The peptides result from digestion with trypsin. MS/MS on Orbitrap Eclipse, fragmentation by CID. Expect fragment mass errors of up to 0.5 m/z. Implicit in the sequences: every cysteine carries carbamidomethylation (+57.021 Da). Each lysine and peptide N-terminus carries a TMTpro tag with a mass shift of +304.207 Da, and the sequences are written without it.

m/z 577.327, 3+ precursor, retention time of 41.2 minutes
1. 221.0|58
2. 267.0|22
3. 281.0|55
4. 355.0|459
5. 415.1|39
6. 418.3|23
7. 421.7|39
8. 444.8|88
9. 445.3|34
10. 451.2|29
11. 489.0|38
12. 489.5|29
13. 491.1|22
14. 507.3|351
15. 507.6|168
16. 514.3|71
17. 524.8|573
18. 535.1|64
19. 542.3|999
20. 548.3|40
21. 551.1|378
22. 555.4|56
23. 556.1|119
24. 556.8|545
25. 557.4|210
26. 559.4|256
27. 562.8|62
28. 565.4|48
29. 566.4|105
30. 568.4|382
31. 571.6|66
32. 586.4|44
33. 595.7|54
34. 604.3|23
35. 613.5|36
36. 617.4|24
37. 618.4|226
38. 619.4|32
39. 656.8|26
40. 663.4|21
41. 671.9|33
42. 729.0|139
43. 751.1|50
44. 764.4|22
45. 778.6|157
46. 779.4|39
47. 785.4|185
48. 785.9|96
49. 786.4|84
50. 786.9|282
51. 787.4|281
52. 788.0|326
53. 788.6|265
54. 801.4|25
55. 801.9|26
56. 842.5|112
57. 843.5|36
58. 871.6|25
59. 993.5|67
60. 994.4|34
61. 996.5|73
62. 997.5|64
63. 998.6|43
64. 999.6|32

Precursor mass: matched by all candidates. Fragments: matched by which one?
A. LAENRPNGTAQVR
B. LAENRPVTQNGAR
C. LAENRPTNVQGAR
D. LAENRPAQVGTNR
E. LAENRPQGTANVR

The answer is E.

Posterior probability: 99%
What each peak is: 542.3 -> y5-H2O | 556.8 -> y10 2+ | 618.4 -> b3 | 778.6 -> b12 2+ | 729.0 -> b11 2+ | 842.5 -> y8 | 444.8 -> b5 2+ | 421.7 -> y8 2+ | 843.5 -> y8 isotope | 671.9 -> b10 2+ | 619.4 -> b3 isotope | 489.5 -> b2 | 656.8 -> y12 2+ | 871.6 -> b5-NH3 | 617.4 -> y6 | 418.3 -> b1